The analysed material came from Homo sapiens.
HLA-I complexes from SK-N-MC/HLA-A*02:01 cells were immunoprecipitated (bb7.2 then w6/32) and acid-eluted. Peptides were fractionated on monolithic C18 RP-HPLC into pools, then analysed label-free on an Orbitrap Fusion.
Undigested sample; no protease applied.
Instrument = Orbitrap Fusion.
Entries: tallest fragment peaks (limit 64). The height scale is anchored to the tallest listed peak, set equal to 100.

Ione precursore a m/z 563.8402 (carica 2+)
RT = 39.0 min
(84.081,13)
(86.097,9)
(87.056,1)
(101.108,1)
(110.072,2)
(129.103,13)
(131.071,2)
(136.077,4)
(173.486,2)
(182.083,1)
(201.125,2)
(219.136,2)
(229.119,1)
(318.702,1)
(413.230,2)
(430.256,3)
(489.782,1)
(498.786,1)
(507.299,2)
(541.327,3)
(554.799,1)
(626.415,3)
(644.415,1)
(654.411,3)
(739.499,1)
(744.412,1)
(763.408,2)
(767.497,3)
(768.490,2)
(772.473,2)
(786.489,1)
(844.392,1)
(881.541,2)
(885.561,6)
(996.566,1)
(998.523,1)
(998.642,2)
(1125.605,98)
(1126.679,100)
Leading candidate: RQQKILNNL
P(correct): 90%
Mods: none | Molecular formula: C48H87N17O14 | Monoisotopic mass: 1125.6618 Da | Bonds covered: 5 of 8 | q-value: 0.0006 | Organism: Homo sapiens | Precursor neutral mass: 1125.666 Da
Annotated peaks: 1126.68: precursor+ | 84.08: imm(K-NH3) | 86.10: imm(L/I) | 541.33: b4+ | 626.42: a5+ | 767.50: b6+ | 654.41: b5+ | 413.23: b3+ | 881.54: b7+ | 489.78: b8-NH3++ | 739.50: a6+ | 318.70: b5-H2O++ | 229.12: y2-NH3+ | 101.11: imm(K) | 87.06: imm(N)